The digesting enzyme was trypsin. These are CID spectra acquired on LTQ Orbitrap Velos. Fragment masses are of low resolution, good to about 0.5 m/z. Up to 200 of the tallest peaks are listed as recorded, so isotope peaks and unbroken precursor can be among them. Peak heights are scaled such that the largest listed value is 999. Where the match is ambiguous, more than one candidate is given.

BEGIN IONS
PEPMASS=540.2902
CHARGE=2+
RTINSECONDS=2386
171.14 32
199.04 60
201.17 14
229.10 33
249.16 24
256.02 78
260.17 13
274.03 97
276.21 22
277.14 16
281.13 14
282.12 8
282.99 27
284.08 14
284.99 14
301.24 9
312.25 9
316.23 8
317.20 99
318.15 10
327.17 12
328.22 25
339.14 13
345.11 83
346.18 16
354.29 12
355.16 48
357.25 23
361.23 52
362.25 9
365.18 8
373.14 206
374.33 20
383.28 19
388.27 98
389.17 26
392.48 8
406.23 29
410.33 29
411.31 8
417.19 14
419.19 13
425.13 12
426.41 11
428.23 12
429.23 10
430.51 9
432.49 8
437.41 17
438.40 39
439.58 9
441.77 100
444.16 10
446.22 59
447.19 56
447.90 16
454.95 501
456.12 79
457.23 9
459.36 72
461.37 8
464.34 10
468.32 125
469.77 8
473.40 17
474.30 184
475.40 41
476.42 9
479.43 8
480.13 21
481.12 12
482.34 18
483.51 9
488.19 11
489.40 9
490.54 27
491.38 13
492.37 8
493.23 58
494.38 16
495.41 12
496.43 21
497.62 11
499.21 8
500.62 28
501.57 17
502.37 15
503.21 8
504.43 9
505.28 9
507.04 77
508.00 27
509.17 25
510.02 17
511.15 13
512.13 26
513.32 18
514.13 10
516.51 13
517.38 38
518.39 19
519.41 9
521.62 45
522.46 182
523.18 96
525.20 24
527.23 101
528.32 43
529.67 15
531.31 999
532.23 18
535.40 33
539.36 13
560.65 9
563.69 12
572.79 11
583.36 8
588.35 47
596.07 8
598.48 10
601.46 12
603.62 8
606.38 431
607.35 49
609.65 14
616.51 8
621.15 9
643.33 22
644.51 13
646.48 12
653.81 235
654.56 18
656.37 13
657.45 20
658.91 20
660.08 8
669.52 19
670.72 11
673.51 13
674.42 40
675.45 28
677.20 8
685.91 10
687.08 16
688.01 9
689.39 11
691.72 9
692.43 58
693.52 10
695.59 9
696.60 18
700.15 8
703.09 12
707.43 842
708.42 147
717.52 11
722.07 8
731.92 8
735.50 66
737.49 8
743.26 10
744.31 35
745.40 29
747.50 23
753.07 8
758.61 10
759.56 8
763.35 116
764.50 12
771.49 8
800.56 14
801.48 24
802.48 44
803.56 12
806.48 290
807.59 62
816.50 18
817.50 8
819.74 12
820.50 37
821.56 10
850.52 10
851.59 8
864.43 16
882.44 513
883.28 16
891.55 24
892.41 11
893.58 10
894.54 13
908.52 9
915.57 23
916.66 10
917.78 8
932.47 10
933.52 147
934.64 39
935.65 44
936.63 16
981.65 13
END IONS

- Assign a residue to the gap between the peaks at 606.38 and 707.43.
  The gap amounts to 101.05; the matching residue is threonine (T) at residue mass 101.05.

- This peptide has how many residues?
  Residue count: 11.

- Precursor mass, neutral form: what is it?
  The m/z less the proton mass (1.00728), all multiplied by 2, is 1078.566 Da.

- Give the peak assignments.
  y3 at 317.20, y4 at 388.27, y5 at 535.40, y6 at 606.38, y7 at 707.43, y8 at 806.48, y9^2 at 468.32, b3 at 274.03, b4 at 373.14, b5 at 474.30, b7 at 692.43, b8 at 763.35, b9 at 820.50, b10 at 933.52, y6-18 at 588.35, b3-18 at 256.02, b4-18 at 355.16, b6-18 at 527.23, b7-18 at 674.42, a4 at 345.11, a5 at 446.22, precursor-18^2 at 531.31, b4 13C at 374.33, y4 13C at 389.17, b5 13C at 475.40, b6-18 13C at 528.32, y6 13C at 607.35, b7 13C at 693.52, y7 13C at 708.42, b8 13C at 764.50, y8 13C at 807.59, b9 13C at 821.56, b10 13C at 934.64

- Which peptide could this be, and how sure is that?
  GSEVTAFAGIK
Match confidence: firm

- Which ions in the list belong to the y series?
  y3, y4, y5, y6, y7, y8 and y9.

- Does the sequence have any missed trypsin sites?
  No.

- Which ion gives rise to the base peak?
  m/z 531.31 represents precursor-18^2, namely the whole peptide after loss of water.

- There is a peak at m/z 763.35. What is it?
  The peak at m/z 763.35 is b8: the first 8 residues (GSEVTAFA), charge 1+.